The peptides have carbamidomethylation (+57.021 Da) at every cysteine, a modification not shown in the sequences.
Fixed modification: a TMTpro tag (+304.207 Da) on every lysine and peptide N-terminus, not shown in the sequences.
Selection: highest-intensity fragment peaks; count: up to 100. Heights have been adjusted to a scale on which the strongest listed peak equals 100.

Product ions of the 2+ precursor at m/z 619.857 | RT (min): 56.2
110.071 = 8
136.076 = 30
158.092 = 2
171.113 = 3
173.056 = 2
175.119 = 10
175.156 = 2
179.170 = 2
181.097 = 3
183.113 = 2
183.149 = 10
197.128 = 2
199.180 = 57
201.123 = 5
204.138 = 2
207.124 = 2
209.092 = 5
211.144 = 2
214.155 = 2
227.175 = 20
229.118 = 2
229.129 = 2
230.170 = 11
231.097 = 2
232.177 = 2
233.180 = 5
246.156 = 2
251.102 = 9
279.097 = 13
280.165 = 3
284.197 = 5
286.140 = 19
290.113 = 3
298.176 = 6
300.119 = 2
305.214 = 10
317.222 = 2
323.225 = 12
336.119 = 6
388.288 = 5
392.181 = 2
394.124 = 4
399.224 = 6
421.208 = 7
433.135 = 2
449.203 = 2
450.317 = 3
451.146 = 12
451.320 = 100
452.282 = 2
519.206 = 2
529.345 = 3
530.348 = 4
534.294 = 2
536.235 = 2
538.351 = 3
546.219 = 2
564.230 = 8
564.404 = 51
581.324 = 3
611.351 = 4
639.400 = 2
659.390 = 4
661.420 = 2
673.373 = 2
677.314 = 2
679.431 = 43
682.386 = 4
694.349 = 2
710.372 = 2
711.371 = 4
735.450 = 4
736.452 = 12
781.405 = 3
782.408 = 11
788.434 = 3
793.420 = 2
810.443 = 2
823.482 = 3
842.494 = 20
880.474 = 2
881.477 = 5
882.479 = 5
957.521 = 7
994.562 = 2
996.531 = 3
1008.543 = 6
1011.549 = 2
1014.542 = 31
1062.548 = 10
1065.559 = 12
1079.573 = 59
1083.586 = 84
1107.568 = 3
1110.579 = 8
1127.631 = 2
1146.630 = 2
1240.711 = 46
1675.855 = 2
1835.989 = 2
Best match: FEEAVIAR (confidence 0.90)
Calculated monoisotopic mass: 1237.6991 Da; Intensity explained: 4%; Backbone bonds with an ion: 7 of 7; Protein: Trafficking protein particle complex subunit 5 (Trappc5, B0BNE3); Taxon: Rattus norvegicus; Residues whose order the peaks leave open: none
Identified fragments: whole tag 305.214, y1+ 175.119, b4+ 781.405, y5+ 529.345, b2+ 581.324, y1-NH3+ 158.092, y2-NH3+ 229.129, b5+ 880.474, b3+ 710.372, b1+ 452.282, y2+ 246.156

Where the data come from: Sampled organism(s): Rattus norvegicus. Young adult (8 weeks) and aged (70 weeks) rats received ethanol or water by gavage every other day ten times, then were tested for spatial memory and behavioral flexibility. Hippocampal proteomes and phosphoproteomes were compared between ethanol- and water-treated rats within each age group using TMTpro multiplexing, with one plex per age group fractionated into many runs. Experimental condition: material: hippocampus; time: aged (70 weeks old at start); tmt mix: ethanol gavage and water gavage rats; fraction: 21. Enzyme: trypsin. Acquisition was done on Q Exactive HF.